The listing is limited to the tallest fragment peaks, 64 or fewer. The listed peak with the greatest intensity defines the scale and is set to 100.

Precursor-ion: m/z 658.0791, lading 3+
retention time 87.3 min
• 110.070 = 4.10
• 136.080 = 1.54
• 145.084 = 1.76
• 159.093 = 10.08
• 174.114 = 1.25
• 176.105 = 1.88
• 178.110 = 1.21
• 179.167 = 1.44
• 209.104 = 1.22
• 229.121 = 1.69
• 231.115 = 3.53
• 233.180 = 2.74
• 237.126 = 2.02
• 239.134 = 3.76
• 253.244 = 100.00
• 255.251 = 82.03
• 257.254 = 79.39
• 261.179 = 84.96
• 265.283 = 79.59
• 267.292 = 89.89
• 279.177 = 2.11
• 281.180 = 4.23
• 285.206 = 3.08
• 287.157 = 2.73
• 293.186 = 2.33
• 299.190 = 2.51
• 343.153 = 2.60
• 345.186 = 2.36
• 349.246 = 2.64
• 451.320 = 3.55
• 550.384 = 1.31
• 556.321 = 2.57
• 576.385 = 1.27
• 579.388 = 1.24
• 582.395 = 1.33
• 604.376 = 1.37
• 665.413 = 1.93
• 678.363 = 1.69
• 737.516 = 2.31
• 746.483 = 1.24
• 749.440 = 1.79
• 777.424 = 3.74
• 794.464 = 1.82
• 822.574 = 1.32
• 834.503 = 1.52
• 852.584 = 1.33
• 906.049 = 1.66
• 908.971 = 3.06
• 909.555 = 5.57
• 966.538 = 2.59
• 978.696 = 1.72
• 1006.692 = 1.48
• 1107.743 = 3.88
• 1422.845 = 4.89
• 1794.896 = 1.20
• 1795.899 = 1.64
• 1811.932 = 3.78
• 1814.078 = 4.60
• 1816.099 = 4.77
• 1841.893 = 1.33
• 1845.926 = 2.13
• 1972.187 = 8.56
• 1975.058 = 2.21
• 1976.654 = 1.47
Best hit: (+304.21)-K(+304.21)LGVTAEDVK(+304.21)
Conf.: very likely
Intensity explained: 4%; Protein: Malate dehydrogenase (Mdh1, G3HDQ2); Residues: 170-179; Taxon: Cricetulus griseus; Neutral mass: 1971.215 Da; Cleavage: one end was not made by the enzyme; Stretches of unproven order: L2-V4
Peaks accounted for: 451.32 = y1, 550.38 = y2, 665.41 = y3, 737.52 = b1, 777.42 = y4-NH3, 794.46 = y4, 966.54 = y6, 978.70 = a4, 1006.69 = b4, 1107.74 = b5, 1422.85 = b8

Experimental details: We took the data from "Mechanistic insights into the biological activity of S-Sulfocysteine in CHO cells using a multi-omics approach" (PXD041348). The sample was prepared from Cricetulus griseus. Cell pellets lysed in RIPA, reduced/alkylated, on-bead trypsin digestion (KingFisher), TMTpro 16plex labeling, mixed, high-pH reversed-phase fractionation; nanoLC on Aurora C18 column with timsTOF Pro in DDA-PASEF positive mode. Sample conditions: run type: fraction series; strain: CHO-K1 GS; material: cells; extract: tryptic peptides, high pH reversed-phase fraction; fraction: fraction 3. Proteins were subjected to digestion with trypsin. Source instrument: timsTOF Pro.